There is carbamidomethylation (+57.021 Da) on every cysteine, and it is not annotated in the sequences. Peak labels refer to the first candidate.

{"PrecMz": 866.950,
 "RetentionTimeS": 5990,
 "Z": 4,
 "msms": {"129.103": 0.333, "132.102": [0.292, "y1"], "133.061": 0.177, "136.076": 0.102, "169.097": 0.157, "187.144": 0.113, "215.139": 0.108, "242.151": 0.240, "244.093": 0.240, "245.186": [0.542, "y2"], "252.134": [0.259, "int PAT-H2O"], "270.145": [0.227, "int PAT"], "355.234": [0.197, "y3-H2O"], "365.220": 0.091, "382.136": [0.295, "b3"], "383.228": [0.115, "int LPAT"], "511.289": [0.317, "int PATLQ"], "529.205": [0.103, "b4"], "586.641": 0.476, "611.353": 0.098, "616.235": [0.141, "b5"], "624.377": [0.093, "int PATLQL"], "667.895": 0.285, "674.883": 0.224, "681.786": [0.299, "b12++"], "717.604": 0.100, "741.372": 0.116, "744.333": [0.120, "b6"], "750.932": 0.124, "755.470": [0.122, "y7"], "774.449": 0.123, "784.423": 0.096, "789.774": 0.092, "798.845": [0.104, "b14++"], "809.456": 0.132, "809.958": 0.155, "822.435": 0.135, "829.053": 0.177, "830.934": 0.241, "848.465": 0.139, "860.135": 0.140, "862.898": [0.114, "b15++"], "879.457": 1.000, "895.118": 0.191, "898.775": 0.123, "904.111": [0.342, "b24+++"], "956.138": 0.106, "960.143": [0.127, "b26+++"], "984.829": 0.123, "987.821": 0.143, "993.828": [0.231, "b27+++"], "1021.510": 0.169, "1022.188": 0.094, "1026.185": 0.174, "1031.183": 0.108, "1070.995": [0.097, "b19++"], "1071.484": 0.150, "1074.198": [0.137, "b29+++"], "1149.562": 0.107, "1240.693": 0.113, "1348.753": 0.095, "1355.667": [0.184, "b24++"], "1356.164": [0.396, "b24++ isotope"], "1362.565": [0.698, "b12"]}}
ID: DEHFSKMAAETDPHKSSEITKNLLPATLQLI
ID confidence: high
Molecular formula: C152H246N40O50S | Monoisotopic mass: 3463.7657 Da | Intensity explained: 44% | Bond coverage: 13 of 30 | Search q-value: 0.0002 | Precursor neutral mass: 3463.771 Da | Order taken from the database: D1-H3, M7-D12, P13-H14, S16-I19, T20-L24, P25-A26, L28-Q29

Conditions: Proteolytic enzyme: Asp-N. MS instrument: Orbitrap Exploris 480 | fragmentation: HCD.